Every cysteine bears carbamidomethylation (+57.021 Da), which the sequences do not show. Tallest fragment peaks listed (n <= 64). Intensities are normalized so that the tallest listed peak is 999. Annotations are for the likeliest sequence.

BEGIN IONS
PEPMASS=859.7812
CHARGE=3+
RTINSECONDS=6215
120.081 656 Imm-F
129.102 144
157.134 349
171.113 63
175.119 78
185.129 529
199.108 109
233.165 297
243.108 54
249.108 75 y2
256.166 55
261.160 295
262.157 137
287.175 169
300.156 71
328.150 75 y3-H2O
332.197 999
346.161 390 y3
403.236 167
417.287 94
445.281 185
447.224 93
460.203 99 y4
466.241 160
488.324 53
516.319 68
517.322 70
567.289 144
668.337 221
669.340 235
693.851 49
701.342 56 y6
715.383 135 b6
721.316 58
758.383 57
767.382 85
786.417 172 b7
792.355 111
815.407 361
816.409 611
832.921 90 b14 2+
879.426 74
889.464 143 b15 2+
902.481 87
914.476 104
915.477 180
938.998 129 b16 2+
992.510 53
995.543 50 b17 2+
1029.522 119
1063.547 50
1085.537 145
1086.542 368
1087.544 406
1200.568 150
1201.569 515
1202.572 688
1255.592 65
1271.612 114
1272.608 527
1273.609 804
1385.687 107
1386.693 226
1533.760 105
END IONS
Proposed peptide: KNEIMVAPDKDYFLIVIQNPTE
Certainty: 0.90
Lower-ranked matches: nothing close
Calculated mass: 2576.3196 Da
Mass error: +0.8 ppm
Share of listed intensity explained: 16%
Protein match: Dynein light chain roadblock-type 1 (Dynlrb1, P62627)
Taxon: Mus musculus
Stretches of unproven order: K1-V6, P8-L14, T21-E22

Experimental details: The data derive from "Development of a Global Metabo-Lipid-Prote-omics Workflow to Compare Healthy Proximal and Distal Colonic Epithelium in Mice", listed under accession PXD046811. The sample derives from Mus musculus. Sample details: genotype: wild type; health: healthy. Cleaved with trypsin. The fragmentation method was HCD, and the measurements were made on Q Exactive HF-X.